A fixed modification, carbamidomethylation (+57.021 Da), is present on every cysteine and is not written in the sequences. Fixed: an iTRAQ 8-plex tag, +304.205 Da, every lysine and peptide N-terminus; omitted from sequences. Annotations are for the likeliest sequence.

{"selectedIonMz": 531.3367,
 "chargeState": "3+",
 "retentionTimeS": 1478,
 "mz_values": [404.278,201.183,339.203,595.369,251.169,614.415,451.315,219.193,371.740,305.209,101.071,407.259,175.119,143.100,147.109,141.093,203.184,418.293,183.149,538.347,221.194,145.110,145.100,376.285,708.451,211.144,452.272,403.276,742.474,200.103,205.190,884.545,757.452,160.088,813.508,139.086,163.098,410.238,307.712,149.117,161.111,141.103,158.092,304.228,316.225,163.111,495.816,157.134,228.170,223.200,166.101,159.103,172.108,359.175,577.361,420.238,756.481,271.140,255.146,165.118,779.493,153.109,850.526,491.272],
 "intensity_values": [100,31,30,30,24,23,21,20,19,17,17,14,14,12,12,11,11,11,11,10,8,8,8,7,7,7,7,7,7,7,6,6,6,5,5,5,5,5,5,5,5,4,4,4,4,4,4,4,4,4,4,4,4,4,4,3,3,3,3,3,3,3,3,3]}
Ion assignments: 451.315 [y_1], 538.347 [y_2], 595.369 [y_3], 708.451 [y_4], 779.493 [y_5], 850.526 [y_6], 404.278 [b_1], 614.415 [b_3], 742.474 [b_4], 813.508 [b_5], 884.545 [b_6], 577.361 [y_3-18], 376.285 [a_1], 271.140 [int(QAA)], 339.203 [int(PIQ)], 410.238 [int(PIQA)], 101.071 [imm Q], 305.209 [whole tag]
Proposed peptide: VPIQAAIGSK [very high]
Precursor error: -2.2 ppm; Explained intensity: 46%; Bonds covered: 8 of 9; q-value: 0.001; Organism: Microcystis aeruginosa; Measured neutral mass: 1590.988 Da; Stretches of unproven order: P2-I3

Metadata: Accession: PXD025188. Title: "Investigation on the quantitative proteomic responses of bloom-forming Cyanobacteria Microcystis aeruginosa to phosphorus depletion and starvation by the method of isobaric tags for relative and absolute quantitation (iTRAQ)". Material from Microcystis aeruginosa was analysed. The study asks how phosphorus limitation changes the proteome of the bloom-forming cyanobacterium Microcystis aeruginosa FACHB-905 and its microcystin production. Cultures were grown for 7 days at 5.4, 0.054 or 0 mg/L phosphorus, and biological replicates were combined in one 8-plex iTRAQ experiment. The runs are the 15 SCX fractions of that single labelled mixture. The sample: strain: FACHB-905; material: cells; medium: BG-11 with varied phosphorus; time: 7 days; mixed conditions: phosphorus 5.4 mg/L (2 replicates), 0.054 mg/L (3 replicates), 0 mg/L (3 replicates); fraction: SCX fraction 6. Protease for the digest: trypsin. Instrument = Q Exactive HF; fragmentation = HCD.